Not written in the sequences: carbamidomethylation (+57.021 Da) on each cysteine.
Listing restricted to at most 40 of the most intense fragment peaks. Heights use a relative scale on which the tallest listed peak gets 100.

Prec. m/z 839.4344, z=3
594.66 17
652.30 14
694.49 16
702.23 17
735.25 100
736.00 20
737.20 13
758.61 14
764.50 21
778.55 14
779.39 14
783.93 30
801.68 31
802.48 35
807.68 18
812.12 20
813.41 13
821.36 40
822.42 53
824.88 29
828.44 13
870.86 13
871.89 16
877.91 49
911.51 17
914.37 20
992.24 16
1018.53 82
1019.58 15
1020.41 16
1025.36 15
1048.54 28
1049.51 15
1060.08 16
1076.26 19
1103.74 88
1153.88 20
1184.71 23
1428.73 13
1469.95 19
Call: NPVGNPLAGIDPHEIVDTRPYNK, highly likely
Theoretical neutral mass: 2515.2819 Da | Mass error: -0.2 ppm | Cleavages seen: 6 of 22 | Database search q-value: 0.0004 | Protein match: Ferredoxin--nitrite reductase, chloroplastic (KP509_19G051000, A0A8T2SM98) | Position in protein: 252-274 | Stretches of unproven order: P2-V3, G4-N5, P6-A8, G9-D11, P12-D17, T18-K23
Assigned peaks:
594.66 17 ?
652.30 14 ?
694.49 16 ?
702.23 17 ?
735.25 100 y12^2+
736.00 20 ?
737.20 13 ?
758.61 14 ?
764.50 21 ?
778.55 14 y6
779.39 14 ?
783.93 30 ?
801.68 31 y22^3+
802.48 35 b9-H2O
807.68 18 ?
812.12 20 ?
813.41 13 ?
821.36 40 ?
822.42 53 ?
824.88 29 ?
828.44 13 ?
870.86 13 ?
871.89 16 ?
877.91 49 y15^2+
911.51 17 b18-H2O^2+
914.37 20 ?
992.24 16 ?
1018.53 82 y18^2+
1019.58 15 ?
1020.41 16 ?
1025.36 15 ?
1048.54 28 b11
1049.51 15 b11 isotope
1060.08 16 ?
1076.26 19 ?
1103.74 88 y20^2+
1153.88 20 ?
1184.71 23 ?
1428.73 13 ?
1469.95 19 ?

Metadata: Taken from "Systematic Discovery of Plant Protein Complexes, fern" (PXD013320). Sample: Ceratopteris richardii. Enzymatic digestion was performed using trypsin. The mass spectrometer was Orbitrap Fusion. Fragments were measured at unit resolution, so match them within 0.5 m/z.